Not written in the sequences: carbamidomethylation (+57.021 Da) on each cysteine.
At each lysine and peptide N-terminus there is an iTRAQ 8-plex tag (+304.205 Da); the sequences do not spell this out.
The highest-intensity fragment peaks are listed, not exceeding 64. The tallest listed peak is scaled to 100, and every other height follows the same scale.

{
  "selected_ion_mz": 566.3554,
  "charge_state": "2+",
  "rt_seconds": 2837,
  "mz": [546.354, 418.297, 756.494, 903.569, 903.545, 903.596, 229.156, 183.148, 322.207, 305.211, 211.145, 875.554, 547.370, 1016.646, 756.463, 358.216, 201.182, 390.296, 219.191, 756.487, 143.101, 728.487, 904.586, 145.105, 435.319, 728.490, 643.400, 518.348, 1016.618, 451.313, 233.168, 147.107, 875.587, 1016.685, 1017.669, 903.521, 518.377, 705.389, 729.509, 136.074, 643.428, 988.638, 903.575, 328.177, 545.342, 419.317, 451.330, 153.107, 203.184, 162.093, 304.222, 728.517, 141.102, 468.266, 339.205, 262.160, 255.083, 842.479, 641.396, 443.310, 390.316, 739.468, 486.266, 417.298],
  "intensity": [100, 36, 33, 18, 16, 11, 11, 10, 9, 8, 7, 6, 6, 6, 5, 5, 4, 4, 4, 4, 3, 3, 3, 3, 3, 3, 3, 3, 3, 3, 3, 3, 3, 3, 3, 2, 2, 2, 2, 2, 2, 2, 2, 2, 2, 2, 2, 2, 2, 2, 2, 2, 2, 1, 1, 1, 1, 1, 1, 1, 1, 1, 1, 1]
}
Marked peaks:
211.145	y2-H2O
229.156	y2
305.211	cleaved tag
339.205	internal-QPL
358.216	y3-H2O
390.296	a1
418.297	b1
546.354	b2
643.400	b3
739.468	b4-NH3
756.494	b4
903.569	b5
1016.646	b6
First choice: IQPLFLP
Estimated confidence: tentative, 50%
Next best: LQPLFLP - tentative, 50%
Mass alone cannot separate the I and L versions.
Precursor neutral mass: 1130.696 Da

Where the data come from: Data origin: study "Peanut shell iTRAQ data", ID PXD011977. Source species: Arachis hypogaea. The sample: run type: fraction series; material: shell; extract: high-pH reversed-phase peptide fraction; itraq channels: mixed treatment conditions. Digestion: trypsin. Mass spectrometer used: TripleTOF 5600.